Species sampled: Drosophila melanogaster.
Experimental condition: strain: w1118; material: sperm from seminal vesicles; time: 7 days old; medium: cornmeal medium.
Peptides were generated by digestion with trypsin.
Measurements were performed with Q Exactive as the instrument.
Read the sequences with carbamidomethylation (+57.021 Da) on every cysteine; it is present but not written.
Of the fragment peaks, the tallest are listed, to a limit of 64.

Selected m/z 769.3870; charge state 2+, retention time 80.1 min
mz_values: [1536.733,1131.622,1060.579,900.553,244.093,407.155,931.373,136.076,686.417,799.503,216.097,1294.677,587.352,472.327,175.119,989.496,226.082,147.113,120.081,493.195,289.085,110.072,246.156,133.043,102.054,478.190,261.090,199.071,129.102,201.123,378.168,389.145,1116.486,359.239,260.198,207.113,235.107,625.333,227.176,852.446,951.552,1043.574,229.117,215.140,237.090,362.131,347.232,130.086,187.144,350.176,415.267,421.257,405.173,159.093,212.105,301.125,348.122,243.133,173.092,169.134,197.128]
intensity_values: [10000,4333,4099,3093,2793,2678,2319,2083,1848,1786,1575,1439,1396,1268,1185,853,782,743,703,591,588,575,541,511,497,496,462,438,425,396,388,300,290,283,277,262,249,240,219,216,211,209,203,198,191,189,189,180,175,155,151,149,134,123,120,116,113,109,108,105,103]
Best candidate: NEYACTLVDIIAR
Estimated probability: 99%
Alternative assignments: n/a
Elemental formula: C66H108N18O22S
Monoisotopic mass: 1536.7606 Da
Mass error: -0.8 ppm
Matched intensity: 62%
Bond coverage: 11 of 12
Organism: Drosophila melanogaster
Order taken from the database: N1-E2
Ions assigned: E immonium (102.054); C(cam) immonium (133.043); Y immonium (136.076); y1 (175.119); int(TL-CO) (187.144); int(TL-H2O) (197.128); int(DI-CO) (201.123); int(YA-CO) (207.113); int(TL) (215.140); a2 (216.097); b2-H2O (226.082); int(II) (227.176); int(DI) (229.117); int(YA) (235.107); b2 (244.093); y2 (246.156); y3 (359.239); b3-H2O (389.145); b3 (407.155); y4 (472.327); b4 (478.190); y5 (587.352); y6 (686.417); y7 (799.503); y8 (900.553); y9 (1060.579); y10 (1131.622); y11 (1294.677)